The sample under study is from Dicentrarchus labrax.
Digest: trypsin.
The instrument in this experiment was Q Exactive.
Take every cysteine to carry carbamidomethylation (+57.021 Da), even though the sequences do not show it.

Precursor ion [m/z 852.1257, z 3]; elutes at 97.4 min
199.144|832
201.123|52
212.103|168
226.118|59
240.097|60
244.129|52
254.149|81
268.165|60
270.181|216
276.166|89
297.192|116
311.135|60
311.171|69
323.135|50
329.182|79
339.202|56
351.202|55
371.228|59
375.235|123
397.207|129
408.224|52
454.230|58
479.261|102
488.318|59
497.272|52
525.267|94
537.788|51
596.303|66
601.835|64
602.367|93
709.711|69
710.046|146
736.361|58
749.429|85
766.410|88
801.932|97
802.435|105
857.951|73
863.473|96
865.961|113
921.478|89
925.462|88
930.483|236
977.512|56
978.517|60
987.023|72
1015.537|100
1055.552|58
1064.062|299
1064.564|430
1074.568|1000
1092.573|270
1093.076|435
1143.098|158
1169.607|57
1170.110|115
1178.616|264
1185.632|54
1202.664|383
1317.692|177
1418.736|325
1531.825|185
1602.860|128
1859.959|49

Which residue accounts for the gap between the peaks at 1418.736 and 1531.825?
A residue mass of 113.084, that of leucine or isoleucine (L/I), matches the observed gap of 113.089.

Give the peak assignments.
276.166 -> y2, 375.235 -> y3, 488.318 -> y4, 602.367 -> y5, 749.429 -> y6, 863.473 -> y7, 977.512 -> y8, 1074.568 -> y9, 537.788 -> y9²⁺, 1202.664 -> y10, 601.835 -> y10²⁺, 1317.692 -> y11, 1418.736 -> y12, 1531.825 -> y13, 766.410 -> y13²⁺, 1602.860 -> y14, 801.932 -> y14²⁺, 865.961 -> y15²⁺, 1859.959 -> y16, 930.483 -> y16²⁺, 987.023 -> y17²⁺, 1015.537 -> y18²⁺, 1064.062 -> y19²⁺, 1092.573 -> y20²⁺, 1143.098 -> y21²⁺, 1178.616 -> y22²⁺, 199.144 -> b2, 270.181 -> b3, 371.228 -> b4, 1185.632 -> y10-NH3, 921.478 -> y16-H2O²⁺, 978.517 -> y17-NH3²⁺, 1055.552 -> y19-NH3²⁺, 1169.607 -> y22-H2O²⁺, 1170.110 -> y22-NH3²⁺, 201.123 -> internal VT, 212.103 -> internal PN, 244.129 -> internal DK, 268.165 -> internal PGL, 329.182 -> internal VATG, 397.207 -> internal PGLE, 525.267 -> internal PGLEQ, 596.303 -> internal PGLEQA, 802.435 -> y14²⁺ iso1, 1064.564 -> y19²⁺ iso1, 1093.076 -> y20²⁺ iso1

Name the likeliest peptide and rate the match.
VVATGPGLEQALTDKPNNFNIVTR (high)